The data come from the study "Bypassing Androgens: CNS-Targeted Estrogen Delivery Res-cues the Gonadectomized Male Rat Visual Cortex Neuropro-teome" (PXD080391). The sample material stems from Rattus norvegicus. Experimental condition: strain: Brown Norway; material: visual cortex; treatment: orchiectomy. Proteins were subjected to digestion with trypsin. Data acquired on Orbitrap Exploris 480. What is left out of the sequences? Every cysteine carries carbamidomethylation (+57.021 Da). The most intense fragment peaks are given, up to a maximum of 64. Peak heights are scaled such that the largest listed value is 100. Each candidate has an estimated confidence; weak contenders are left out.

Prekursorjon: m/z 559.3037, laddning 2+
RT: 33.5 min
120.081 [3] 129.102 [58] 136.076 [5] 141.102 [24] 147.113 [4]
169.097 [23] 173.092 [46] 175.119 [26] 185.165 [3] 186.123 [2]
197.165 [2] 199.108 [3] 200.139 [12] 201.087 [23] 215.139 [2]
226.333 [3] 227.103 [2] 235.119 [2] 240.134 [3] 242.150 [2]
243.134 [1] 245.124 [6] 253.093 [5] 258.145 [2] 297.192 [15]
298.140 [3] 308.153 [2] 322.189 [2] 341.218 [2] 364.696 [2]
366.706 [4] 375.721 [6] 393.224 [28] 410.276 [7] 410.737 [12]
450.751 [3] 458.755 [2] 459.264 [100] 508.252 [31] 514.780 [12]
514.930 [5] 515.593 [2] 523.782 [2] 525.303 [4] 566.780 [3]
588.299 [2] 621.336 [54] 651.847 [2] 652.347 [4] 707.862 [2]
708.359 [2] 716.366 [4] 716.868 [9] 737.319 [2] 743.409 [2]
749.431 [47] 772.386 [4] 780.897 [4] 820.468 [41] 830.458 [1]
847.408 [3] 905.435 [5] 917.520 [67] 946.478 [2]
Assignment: AEPAKIDAFR
P(correct): 0.99
Formula: C50H80N14O15
Precursor mass error: +0.1 ppm
Explained intensity: 79%
Bond coverage: 9 of 9
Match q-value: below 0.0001
From protein: Phosphoglycerate kinase 1 (Pgk1, P16617)
Location: 142-151
Taxon: Rattus norvegicus
Observed mass: 1116.593 Da
Fragment ions: 120.081 [Imm-F], 141.102 [int(PA-CO)], 169.097 [int(PA)], 173.092 [a2], 175.119 [y1], 199.108 [int(EP-CO)], 200.139 [int(AK)], 201.087 [b2], 227.103 [int(EP)], 240.134 [b5-H2O^2], 297.192 [int(PAK)], 298.140 [b3], 322.189 [y2], 366.706 [y6-NH3^2], 393.224 [y3], 410.276 [int(PAKI)], 410.737 [y7^2], 450.751 [y8-NH3^2], 459.264 [y8^2], 508.252 [y4], 514.780 [y9-H2O^2], 523.782 [y9^2], 525.303 [int(PAKID)], 621.336 [y5], 708.359 [b7-NH3], 749.431 [y6], 820.468 [y7], 917.520 [y8]